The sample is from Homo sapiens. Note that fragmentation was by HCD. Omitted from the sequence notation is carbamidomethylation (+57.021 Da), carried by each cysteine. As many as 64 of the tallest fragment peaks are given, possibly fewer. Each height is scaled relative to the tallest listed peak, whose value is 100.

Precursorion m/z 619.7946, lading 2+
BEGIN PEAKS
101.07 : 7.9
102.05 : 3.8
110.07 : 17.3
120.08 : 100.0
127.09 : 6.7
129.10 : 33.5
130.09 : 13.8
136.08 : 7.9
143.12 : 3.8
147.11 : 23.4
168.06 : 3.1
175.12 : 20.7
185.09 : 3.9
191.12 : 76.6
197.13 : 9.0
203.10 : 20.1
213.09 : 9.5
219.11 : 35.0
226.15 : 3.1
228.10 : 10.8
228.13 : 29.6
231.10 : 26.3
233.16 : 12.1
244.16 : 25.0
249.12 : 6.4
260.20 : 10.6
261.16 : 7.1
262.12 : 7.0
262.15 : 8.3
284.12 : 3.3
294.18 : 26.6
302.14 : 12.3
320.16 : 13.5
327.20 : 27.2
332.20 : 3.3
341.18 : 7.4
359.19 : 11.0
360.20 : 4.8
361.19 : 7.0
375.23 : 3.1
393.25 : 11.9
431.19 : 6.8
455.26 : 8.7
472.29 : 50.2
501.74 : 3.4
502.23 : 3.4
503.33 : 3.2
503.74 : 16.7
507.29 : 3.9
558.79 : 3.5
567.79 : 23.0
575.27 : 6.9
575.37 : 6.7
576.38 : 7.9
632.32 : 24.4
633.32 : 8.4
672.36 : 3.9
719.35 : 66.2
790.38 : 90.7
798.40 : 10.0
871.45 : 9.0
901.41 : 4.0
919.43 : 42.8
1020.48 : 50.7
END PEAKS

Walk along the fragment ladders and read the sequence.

The precursor has m/z 619.7946 and charge 2+, which gives a neutral mass of 1237.575 Da.

y ladder, starting at 19.018 for water plus a proton, read from the C-terminus:
y1 175.12: +156.10 = R
y2 262.15: +87.03 = S
y3 375.23: +113.08 = L/I
y4 472.29: +97.06 = P
y5 632.32: +160.03 = C(+57.02)
y6 719.35: +87.03 = S
y7 790.38: +71.03 = A
y8 919.43: +129.05 = E
y9 1020.48: +101.05 = T
Remaining mass between the last y ion and MH+: 218.10 = tentatively A + F, order unknown

From a start of one proton (1.007), the b ions read from the N-terminal end:
b2 219.11: +218.10 = tentatively A + F, order unknown
b3 320.16: +101.05 = T

Result: [218.10]TEASCPLSR, incomplete where a mass is shown. Mass does not tell L from I, so L stands for either.

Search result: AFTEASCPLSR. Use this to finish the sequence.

The gap of 218.10 is AF, calculated 218.106.
Its calculated mass is 1237.576 Da, and the precursor gives 1237.575.

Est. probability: 0.99
Identified fragments: Imm-F 120.08; y7 790.38; a2 191.12; y6 719.35; y9 1020.48; y4 472.29; y8 919.43; b2 219.11; int. TE 231.10; y5 632.32; y1 175.12; int. TE-28 203.10; b3 320.16; int. TE-18 213.09; y4-17 455.26; y2 262.15; y10-18^2+ 575.27; b4-18 431.19; int. FT 249.12; y8-18 901.41; Imm-E 102.05; b5-18 502.23; y9-18^2+ 501.74; y3 375.23